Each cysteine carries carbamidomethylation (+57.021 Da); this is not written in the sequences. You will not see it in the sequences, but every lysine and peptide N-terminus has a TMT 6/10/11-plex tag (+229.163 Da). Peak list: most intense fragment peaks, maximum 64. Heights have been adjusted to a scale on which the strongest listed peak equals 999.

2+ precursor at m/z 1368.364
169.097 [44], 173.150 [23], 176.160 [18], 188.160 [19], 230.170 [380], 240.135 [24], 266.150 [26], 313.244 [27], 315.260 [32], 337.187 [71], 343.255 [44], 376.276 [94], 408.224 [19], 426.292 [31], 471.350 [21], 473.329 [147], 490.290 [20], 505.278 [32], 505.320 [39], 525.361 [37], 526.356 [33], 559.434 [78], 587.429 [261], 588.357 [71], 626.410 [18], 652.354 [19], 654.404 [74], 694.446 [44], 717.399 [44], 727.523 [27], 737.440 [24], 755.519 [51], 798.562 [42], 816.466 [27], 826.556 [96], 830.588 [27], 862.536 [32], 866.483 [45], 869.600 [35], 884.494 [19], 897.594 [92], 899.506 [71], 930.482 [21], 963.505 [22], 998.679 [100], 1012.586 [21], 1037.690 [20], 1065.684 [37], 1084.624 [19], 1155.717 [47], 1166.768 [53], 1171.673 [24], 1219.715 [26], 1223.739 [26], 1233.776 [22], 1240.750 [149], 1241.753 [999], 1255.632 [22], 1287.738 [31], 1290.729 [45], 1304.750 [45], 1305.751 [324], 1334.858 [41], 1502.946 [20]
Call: KPAAAPAPAPAPAPAPAKPK
Conf.: 0.99
Lower-ranked matches: none close
Chemical formula: C117[13C]16H219N27[15N]4O29
Explained intensity: 42%
Bond coverage: 12 of 19
Organism: Mus musculus
Observed mass: 2734.713 Da
Assigned peaks:
376.276 → y1+
473.329 → y2+
830.588 → y3+
998.679 → y5+
1166.768 → y7+
1334.858 → y9+
1502.946 → y11+
587.429 → b1+
755.519 → b3+
826.556 → b4+
897.594 → b5+
1065.684 → b7+
1233.776 → b9+
559.434 → a1+
727.523 → a3+
798.562 → a4+
869.600 → a5+
1037.690 → a7+
240.135 → PAA internal
266.150 → PAP internal
337.187 → APAP internal
408.224 → PAAAP internal
505.278 → PAPAPA internal
526.356 → PAK internal
694.446 → PAPAK internal
230.170 → intact tag

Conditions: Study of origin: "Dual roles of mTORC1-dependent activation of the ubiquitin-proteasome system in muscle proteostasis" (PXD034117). Sample from Mus musculus. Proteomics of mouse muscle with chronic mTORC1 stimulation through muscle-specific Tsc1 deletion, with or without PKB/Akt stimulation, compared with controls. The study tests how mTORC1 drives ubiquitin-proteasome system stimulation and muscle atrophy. Experimental condition: material: skeletal muscle. The digestion used trypsin. Recorded on Q Exactive HF.